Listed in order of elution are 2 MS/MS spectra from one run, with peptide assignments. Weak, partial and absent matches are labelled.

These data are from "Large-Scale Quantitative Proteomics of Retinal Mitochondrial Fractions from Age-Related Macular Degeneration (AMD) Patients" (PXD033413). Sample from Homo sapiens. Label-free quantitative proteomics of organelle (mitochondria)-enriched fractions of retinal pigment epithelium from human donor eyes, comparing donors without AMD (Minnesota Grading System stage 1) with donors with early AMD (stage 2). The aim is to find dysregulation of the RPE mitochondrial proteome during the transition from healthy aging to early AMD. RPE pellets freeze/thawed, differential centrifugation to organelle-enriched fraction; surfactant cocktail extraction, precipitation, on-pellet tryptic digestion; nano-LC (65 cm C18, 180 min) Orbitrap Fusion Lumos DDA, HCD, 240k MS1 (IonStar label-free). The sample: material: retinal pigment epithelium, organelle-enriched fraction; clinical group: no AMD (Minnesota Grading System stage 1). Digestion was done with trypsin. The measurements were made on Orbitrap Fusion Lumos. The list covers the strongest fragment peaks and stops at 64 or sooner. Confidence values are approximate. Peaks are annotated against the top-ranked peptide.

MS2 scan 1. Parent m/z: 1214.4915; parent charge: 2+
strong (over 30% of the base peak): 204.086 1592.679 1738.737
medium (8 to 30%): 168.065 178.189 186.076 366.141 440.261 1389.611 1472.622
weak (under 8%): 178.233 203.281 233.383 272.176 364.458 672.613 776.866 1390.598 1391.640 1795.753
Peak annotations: none
Likeliest peptide: no confident match

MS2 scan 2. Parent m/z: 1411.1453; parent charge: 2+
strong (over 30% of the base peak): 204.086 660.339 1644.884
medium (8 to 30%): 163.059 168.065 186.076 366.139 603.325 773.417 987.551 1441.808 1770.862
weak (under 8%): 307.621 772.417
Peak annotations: y5 at 603.325 | y6 at 660.339 | y7 at 773.417 | y9 at 987.551 | oxonium HexNAc-2H2O at 168.065 | oxonium HexNAc-H2O at 186.076 | oxonium HexNAc at 204.086 | oxonium HexHexNAc at 366.139 | Y0 at 1441.808 | Y1 at 1644.884
Likeliest peptide: LNN(+1378.48)ITIIGPLDMK at M+1 [fairly high, 90%]
Calculated mass: 2819.2767 Da | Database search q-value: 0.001